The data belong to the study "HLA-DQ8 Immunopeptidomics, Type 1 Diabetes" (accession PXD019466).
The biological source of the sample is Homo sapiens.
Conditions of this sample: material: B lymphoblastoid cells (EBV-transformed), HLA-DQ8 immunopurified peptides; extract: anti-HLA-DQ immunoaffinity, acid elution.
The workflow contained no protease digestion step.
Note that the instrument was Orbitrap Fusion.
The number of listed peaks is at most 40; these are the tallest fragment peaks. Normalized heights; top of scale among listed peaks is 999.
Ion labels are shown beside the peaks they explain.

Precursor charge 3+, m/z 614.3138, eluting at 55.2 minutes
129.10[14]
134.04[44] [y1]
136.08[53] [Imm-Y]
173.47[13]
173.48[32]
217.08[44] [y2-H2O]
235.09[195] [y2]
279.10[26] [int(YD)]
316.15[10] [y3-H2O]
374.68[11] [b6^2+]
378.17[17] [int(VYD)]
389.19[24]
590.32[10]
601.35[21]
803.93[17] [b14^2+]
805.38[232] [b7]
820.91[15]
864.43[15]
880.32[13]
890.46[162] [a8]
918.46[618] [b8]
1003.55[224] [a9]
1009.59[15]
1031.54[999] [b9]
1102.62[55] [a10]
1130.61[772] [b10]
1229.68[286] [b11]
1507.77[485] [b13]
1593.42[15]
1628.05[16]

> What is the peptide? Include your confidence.
YYRGAHGIIVVYDVTD
Reliability: 99%

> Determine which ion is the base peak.
mz=1031.54; ion=b9; description=the first 9 residues (YYRGAHGII), charge 1+